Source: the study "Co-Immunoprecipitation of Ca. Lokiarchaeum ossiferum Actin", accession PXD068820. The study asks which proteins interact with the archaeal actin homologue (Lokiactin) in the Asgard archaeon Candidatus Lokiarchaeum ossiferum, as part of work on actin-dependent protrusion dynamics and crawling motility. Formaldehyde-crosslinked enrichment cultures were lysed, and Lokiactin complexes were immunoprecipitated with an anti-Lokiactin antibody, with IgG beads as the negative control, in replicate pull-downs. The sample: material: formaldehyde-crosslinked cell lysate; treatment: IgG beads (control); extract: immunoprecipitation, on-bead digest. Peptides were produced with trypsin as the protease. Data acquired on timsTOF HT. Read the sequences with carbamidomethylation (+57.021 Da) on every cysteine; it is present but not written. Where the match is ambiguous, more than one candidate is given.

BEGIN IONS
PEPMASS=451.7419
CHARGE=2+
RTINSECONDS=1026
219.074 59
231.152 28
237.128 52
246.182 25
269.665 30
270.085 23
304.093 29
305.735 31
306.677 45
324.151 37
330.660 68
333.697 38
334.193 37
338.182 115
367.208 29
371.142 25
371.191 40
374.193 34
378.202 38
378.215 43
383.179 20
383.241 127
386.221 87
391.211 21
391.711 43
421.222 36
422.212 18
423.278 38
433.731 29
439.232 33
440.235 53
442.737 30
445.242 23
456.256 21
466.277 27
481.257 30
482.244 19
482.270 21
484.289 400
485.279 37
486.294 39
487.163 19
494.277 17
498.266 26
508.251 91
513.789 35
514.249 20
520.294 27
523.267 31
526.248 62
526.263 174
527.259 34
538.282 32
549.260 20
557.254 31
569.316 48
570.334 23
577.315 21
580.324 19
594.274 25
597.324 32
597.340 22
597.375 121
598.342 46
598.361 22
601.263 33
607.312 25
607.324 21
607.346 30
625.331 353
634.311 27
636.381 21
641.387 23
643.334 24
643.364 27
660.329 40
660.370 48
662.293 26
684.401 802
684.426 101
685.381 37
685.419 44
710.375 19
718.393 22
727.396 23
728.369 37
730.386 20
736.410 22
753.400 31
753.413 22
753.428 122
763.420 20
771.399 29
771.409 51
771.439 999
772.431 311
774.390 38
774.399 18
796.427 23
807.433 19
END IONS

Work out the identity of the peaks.
246.182: y(2) +VK, 383.241: y(3) +H, 484.289: y(4) +T, 597.375: y(5) +I, 684.401: y(6) +S, 771.439: y(7) +S, 386.221: y(7)^2+, 466.277: y(4)-18, 333.697: y(6)-18^2+, 334.193: y(6)-17^2+, 753.428: y(7)-18, 442.737: parent-18^2+, 338.182: int THV, 439.232: int SITH

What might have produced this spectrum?
MSSITHVK, 0.99

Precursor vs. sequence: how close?
Against the calculated m/z of 451.7418, the error is +0.1 ppm.